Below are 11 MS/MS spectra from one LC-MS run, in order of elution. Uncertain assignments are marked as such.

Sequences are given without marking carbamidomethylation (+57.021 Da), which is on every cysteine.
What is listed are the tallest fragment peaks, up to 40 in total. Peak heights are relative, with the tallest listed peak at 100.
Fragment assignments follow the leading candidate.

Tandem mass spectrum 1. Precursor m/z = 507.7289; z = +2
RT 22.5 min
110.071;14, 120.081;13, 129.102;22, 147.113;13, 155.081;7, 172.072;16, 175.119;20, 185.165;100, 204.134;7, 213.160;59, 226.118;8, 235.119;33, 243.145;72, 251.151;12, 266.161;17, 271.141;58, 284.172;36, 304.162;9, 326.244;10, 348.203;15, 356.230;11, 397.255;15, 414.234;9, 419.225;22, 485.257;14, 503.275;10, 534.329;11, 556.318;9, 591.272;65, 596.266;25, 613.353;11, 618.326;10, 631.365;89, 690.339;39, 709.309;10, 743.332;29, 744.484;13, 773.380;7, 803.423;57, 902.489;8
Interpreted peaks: 175.119 is y1 +R, 304.162 is y2 +E, 596.266 is y4 +YE, 743.332 is y5 +F, 120.081 is Imm-F
Best match: GDVFYEER
Assignment confidence: high
Mods: none
Monoisotopic mass: 1013.4454 Da
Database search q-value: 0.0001
Residues whose order the peaks leave open: G1-V3, Y5-E6

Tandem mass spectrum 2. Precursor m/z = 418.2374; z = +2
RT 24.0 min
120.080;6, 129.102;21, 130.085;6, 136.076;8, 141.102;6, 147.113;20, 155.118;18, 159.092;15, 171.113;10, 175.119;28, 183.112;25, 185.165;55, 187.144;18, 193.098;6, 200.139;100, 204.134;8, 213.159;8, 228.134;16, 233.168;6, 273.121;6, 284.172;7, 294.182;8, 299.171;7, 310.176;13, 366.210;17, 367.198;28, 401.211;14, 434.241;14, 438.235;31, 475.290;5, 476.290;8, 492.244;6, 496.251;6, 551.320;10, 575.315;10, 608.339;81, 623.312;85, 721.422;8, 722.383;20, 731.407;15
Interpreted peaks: 147.113 is y1 +K, 310.176 is y2 +Y, 367.198 is y3 +G, 438.235 is y4 +A, 551.320 is y5 +L, 608.339 is y6 +G, 721.422 is y7 +L, 228.134 is b2 +NL, 129.102 is y1-H2O, 130.085 is y1-NH3, 200.139 is a2, 171.113 is internal LG, 299.171 is internal GLAG, 136.076 is Imm-Y
Best match: NLGLAGYK
Assignment confidence: very high
Mods: none
Monoisotopic mass: 834.4600 Da
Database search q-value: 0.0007
Residues whose order the peaks leave open: none

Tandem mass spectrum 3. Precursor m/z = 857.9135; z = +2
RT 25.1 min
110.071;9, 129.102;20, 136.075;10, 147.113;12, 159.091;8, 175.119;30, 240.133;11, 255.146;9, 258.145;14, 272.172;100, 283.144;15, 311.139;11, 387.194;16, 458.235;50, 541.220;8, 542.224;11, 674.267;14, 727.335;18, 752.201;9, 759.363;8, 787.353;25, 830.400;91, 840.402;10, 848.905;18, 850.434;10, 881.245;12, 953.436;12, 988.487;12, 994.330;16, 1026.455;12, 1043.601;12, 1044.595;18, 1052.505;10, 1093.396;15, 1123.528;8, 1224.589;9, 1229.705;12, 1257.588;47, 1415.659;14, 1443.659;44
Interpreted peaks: 175.119 is y1 +R, 272.172 is y2 +P, 458.235 is y4 +GE, 727.335 is y7 +PGD, 311.139 is b2 +YF, 988.487 is b8, 1257.588 is b11 +PGD, 1443.659 is b13 +GE, 255.146 is y2-NH3, 953.436 is y9-NH3, 1052.505 is y10-NH3, 1224.589 is y12-NH3, 283.144 is a2, 1415.659 is a13, 848.905 is parent-H2O^2, 240.133 is internal AVS-H2O, 258.145 is internal AVS, 136.075 is Imm-Y
Best match: YFYTAVSRPGDGEPR
Assignment confidence: high
Mods: none
Monoisotopic mass: 1713.8111 Da
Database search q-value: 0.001
Residues whose order the peaks leave open: Y1-F2, Y3-R8, P9-D11, G12-E13

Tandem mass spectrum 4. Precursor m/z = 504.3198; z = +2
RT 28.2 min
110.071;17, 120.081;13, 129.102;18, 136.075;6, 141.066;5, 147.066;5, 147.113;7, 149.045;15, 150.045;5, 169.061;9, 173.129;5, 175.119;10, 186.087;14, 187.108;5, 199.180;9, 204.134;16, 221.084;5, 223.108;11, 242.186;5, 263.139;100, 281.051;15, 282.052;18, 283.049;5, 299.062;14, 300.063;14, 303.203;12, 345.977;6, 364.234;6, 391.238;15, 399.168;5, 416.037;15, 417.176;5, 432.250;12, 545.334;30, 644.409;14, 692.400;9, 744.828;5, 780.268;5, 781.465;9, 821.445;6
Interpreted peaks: 175.119 is y1 +R, 432.250 is y4 +GSI, 545.334 is y5 +L, 644.409 is y6 +V, 781.465 is y7 +H, 391.238 is y7^2, 364.234 is b3 +ILH, 199.180 is a2, 110.071 is Imm-H
Best match: ILHVLGSIR
Assignment confidence: very high
Mods: none
Monoisotopic mass: 1006.6287 Da
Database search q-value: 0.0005
Protein: Actin-related protein 10 (ACTR10, Q3ZBD2)
Residues whose order the peaks leave open: G6-I8

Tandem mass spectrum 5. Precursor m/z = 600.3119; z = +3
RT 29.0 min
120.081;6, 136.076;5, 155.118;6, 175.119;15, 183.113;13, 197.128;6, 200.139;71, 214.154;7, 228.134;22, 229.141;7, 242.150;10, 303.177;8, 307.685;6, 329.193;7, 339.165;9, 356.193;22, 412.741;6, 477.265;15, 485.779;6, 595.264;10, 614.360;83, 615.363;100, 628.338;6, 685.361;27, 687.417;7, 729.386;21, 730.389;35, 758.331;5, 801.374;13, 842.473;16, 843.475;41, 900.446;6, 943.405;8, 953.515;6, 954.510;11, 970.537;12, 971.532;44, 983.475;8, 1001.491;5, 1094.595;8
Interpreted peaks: 175.119 is y1 +R, 329.193 is y3 +PG, 628.338 is y6 +GLE, 685.361 is y7 +G, 801.374 is b7, 900.446 is b8 +V, 1001.491 is b9 +T, 120.081 is b2-NH3^2, 983.475 is b9-H2O
Best match: VRGEETEVTIGGLEPGR
Assignment confidence: high
Mods: none
Monoisotopic mass: 1797.9221 Da
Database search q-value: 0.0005
Residues whose order the peaks leave open: V1-E7, G12-E14, P15-G16

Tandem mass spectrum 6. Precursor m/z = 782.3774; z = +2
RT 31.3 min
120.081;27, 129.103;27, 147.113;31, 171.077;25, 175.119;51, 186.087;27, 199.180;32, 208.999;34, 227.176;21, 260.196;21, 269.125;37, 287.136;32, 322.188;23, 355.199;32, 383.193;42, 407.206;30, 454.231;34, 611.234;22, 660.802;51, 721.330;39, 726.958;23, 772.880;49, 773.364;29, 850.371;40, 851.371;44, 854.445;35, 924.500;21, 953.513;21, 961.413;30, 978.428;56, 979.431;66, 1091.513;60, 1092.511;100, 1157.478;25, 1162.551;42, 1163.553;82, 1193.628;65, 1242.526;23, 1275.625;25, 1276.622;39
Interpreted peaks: 147.113 is y1 +K, 260.196 is y2 +L, 854.445 is y8, 953.513 is y9 +V, 611.234 is b6, 1157.478 is b12, 129.103 is y1-H2O, 773.364 is parent-H2O^2, 120.081 is Imm-F
Best match: GACANHVSTMAGFLK
Assignment confidence: high
Mods: only the fixed ones
Monoisotopic mass: 1562.7334 Da
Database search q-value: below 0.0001
Protein: Drebrin-like protein (DBNL, A6H7G2)
Residues whose order the peaks leave open: G1-H6, S8-G12
Probably mixed in: QGTLALQEAQDTMR/2 at m/z 781.38, with 175.119 is y1, 186.087 is b2, 287.136 is b3, 407.206 is y3, 721.330 is y6, 850.371 is y7, 978.428 is y8, 1091.513 is y9, 1162.551 is y10

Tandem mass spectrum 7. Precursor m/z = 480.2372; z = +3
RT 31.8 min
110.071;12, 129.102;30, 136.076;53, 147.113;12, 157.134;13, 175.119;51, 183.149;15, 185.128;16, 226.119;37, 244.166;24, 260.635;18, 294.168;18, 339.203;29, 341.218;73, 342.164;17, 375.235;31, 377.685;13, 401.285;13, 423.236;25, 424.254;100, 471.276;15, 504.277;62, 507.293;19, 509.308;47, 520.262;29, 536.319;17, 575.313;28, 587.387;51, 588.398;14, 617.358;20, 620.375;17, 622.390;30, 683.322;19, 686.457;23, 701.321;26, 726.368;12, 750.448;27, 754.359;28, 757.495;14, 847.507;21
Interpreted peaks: 175.119 is y1 +R, 375.235 is y3 +SL, 504.277 is y4 +E, 575.313 is y5 +A, 701.321 is b6, 342.164 is b6-H2O^2, 136.076 is Imm-Y
Best match: KWEAADYAESLR
Assignment confidence: low
Could also be: KWEAEGYAESLR (very low)
Another sequence also explains some of the peaks.
Probably mixed in: LPQLPAPPK/2 at m/z 480.80, with 147.113 is y1, 244.166 is y2, 339.203 is b3, 341.218 is y3, 509.308 is y5, 620.375 is b6, 622.390 is y6, 750.448 is y7, 847.507 is y8

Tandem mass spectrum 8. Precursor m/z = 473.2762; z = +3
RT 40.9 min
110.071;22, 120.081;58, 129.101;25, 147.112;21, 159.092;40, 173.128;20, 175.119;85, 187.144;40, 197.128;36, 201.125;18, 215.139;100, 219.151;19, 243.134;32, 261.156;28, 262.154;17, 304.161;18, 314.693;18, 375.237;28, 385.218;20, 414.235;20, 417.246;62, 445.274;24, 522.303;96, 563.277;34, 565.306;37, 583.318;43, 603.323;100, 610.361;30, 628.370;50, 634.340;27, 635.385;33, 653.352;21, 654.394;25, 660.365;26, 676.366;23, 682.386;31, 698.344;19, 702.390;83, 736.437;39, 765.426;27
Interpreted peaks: 175.119 is y1 +R, 262.154 is y2 +S, 375.237 is y3 +L, 522.303 is y4 +F, 635.385 is y5 +I, 736.437 is y6 +T, 385.218 is b3 +RVE, 583.318 is b5 +PT, 682.386 is b6 +V, 120.081 is b2-NH3^2, 565.306 is b5-H2O, 765.426 is b7-H2O, 654.394 is a6
Best match: RVEPTVTIFLSR
Assignment confidence: very high
Mods: none
Monoisotopic mass: 1416.8089 Da
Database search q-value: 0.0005
Protein: MHC class II antigen (BoLA-DQB, A0A8T9EGZ7)
Residues whose order the peaks leave open: R1-E3, P4-T5

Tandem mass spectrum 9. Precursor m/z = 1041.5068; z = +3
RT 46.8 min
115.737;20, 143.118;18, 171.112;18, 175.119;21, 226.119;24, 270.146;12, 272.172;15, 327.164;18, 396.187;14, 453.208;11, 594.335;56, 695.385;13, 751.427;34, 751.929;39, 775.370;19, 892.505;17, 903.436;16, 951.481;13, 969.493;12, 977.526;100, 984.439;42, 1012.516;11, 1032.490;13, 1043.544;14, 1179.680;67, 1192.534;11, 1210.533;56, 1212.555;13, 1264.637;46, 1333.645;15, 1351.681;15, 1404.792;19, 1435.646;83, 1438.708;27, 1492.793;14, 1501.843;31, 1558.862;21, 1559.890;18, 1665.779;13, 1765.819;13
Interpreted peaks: 984.439 is y8, 1210.533 is y10 +PE, 1435.646 is y12 +PQ, 171.112 is b2 +AV, 1192.534 is y10-H2O, 327.164 is b4-H2O, 143.118 is a2
Best match: AVSSLAAALCQTALTTQPQPEPCSVHCPK
Assignment confidence: low

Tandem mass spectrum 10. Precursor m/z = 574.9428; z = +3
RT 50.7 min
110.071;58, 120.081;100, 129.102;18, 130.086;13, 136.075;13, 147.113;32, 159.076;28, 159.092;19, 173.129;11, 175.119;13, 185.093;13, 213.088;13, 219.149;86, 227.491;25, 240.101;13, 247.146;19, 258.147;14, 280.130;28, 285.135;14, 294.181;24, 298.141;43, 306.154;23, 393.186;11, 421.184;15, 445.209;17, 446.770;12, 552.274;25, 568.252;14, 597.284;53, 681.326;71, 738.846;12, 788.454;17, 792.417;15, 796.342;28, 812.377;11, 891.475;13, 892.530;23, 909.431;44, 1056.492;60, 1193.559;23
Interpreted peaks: 147.113 is y1 +K, 294.181 is y2 +F, 552.274 is y5 +SGN, 681.326 is y6 +E, 796.342 is y7 +D, 909.431 is y8 +L, 1056.492 is y9 +F, 1193.559 is y10 +H, 597.284 is y10^2, 738.846 is y13^2 +DPA, 812.377 is y14^2 +F, 247.146 is b2 +VF, 129.102 is y1-H2O, 130.086 is y1-NH3, 219.149 is a2, 185.093 is internal DP-CO, 213.088 is internal DP, 285.135 is internal HF, 306.154 is internal PAH, 421.184 is internal DPAH, 110.071 is Imm-H, 120.081 is Imm-F
Best match: VFDPAHFLDESGNFK
Assignment confidence: very high
Mods: none
Monoisotopic mass: 1721.8049 Da
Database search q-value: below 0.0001
Residues whose order the peaks leave open: D3-A5, S11-N13

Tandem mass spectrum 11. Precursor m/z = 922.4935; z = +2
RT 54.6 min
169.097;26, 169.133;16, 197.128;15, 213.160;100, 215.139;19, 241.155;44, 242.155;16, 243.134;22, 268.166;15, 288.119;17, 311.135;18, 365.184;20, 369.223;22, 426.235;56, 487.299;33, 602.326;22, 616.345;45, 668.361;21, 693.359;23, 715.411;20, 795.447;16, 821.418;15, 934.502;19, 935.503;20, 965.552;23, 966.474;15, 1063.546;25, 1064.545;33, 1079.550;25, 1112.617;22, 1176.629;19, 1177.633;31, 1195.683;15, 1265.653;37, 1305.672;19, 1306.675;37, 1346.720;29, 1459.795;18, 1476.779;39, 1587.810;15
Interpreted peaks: 426.235 is b5, 1063.546 is b12, 1176.629 is b13 +L, 1064.545 is b12 iso1
Best match: VASPASASALHALSRYSR
Assignment confidence: low

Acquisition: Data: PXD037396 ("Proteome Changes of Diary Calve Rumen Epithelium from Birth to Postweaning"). Sample organism: Bos taurus. Recorded for this sample: strain: Holstein; material: rumen epithelium. Digestion enzyme: trypsin. Mass spectrometer Q Exactive HF, fragmentation HCD.